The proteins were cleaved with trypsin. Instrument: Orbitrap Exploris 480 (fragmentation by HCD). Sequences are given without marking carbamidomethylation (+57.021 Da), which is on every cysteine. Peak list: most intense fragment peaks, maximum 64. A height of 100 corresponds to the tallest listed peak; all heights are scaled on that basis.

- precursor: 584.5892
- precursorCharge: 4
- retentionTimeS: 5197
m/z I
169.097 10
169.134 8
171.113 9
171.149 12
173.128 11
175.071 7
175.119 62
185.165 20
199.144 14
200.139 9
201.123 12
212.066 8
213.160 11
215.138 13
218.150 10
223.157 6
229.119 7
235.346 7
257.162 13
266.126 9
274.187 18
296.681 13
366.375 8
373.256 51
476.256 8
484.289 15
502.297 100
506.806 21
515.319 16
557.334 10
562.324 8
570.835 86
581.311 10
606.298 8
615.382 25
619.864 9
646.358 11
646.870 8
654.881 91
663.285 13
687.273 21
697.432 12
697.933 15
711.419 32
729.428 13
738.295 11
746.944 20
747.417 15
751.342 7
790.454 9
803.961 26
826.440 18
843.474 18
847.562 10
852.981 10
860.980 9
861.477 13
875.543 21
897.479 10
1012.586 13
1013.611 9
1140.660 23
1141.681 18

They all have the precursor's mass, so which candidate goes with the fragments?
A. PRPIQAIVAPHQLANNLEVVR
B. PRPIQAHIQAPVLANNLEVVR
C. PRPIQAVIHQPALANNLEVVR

The answer is C. Number of matched b and y ions: 14 for A, 13 for B and 17 for C.

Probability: 0.99
What each peak is: 502.30 -> y4 | 654.88 -> b12^2+ | 570.84 -> b10^2+ | 175.12 -> y1 | 373.26 -> y3 | 711.42 -> b13^2+ | 803.96 -> b15^2+ | 615.38 -> y5 | 1140.66 -> b10 | 506.81 -> b9^2+ | 875.54 -> b8 | 746.94 -> b14^2+ | 185.17 -> internal-VI-CO | 826.44 -> y7-NH3 | 274.19 -> y2 | 843.47 -> y7 | 484.29 -> y4-H2O | 199.14 -> internal-VV | 861.48 -> b16^2+ isotope | 257.16 -> y2-NH3 | 296.68 -> b5^2+ | 729.43 -> y6 | 171.15 -> internal-VV-CO | 201.12 -> internal-EV-CO | 646.36 -> b6-NH3 | 213.16 -> internal-VI | 169.10 -> internal-PA | 897.48 -> y8-NH3 | 860.98 -> b16^2+ | 171.11 -> internal-AV | 266.13 -> internal-HQ | 562.32 -> b10-NH3^2+ | 229.12 -> internal-EV